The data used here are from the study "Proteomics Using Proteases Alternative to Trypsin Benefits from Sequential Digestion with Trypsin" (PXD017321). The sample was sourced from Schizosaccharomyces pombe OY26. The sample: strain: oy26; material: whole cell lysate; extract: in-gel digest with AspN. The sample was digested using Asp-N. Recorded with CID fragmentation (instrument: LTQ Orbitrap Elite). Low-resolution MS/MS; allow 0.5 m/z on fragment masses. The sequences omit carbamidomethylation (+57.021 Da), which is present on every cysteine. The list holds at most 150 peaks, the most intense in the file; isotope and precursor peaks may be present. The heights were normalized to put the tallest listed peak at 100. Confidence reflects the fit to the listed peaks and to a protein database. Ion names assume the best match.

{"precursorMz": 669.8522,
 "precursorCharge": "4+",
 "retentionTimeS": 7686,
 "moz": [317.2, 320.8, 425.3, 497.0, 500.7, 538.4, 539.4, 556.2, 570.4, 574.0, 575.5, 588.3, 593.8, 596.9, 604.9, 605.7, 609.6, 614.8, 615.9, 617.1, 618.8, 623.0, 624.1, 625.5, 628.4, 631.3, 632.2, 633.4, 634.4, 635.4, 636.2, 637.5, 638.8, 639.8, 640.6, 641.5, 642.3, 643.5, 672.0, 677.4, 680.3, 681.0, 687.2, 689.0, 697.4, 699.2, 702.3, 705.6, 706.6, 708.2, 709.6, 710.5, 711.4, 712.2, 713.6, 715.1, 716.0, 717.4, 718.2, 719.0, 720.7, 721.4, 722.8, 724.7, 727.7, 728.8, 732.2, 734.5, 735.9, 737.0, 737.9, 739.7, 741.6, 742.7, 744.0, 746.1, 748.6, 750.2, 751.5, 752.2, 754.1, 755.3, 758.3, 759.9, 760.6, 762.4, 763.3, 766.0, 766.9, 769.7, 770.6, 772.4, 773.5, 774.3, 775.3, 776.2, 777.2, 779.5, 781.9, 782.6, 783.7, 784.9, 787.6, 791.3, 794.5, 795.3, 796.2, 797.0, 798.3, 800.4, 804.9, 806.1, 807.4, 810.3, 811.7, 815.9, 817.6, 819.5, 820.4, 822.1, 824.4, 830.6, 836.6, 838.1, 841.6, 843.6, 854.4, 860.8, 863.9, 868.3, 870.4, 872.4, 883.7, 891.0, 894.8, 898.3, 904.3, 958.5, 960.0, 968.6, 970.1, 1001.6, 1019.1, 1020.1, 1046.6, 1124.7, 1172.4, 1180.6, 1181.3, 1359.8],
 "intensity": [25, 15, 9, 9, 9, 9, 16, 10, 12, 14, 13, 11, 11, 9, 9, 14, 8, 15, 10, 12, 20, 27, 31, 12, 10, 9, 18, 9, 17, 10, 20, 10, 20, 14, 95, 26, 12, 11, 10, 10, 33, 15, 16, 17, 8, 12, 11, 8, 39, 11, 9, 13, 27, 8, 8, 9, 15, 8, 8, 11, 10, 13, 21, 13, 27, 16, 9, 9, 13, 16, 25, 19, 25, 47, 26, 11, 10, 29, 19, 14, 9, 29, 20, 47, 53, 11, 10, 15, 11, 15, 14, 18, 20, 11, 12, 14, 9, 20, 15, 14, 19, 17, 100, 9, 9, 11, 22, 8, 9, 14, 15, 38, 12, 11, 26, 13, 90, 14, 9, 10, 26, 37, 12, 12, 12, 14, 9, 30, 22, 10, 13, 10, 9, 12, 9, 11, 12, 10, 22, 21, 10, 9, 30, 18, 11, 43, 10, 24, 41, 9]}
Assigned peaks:
y3: 317.2
y6: 640.6
y7: 741.6
y13²⁺: 716.0
b6: 706.6
b9: 1046.6
b11²⁺: 624.1
b12: 1359.8
b12²⁺: 680.3
b13²⁺: 760.6
b14²⁺: 796.2
b15²⁺: 860.8
b16²⁺: 904.3
b17²⁺: 968.6
b18²⁺: 1019.1
b22³⁺: 830.6
y14²⁺ or b13-H2O²⁺: 751.5
y6 13C: 641.5
First choice: DQEAYVKLVEALCAESETPLIKVA, probability 99%
PTMs: only the fixed ones | Molecular formula: C118H194N28O40S | Calculated monoisotopic mass: 2675.3728 Da | Error: +2.6 ppm | Explained intensity: 20% | Taxon: Schizosaccharomyces pombe